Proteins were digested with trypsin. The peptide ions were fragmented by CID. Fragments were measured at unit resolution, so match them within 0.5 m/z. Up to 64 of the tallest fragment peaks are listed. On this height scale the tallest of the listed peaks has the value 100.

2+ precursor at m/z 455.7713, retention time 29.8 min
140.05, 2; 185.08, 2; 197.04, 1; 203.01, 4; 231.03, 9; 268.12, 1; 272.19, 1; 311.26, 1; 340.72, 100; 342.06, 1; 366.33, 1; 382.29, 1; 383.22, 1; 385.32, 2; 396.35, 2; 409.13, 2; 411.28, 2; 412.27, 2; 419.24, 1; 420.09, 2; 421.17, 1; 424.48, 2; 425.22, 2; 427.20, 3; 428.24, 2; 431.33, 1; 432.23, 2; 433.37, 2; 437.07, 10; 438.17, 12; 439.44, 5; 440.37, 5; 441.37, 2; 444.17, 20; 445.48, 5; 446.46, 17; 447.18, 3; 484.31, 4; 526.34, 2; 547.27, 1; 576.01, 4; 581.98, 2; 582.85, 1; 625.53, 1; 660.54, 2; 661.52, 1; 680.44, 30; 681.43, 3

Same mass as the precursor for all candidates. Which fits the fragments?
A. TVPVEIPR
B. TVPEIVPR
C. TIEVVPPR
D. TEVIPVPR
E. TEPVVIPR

Candidate E, TEPVVIPR. Match counts for b and y ions: 3 for A, 3 for B, 1 for C, 4 for D and 8 for E.

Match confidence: strong, 95%
Peak identities:
203.01 a2
231.03 b2
340.72 y6 2+
427.20 b4
446.46 precursor-H2O 2+
484.31 y4
526.34 b5
680.44 y6
681.43 y6 13C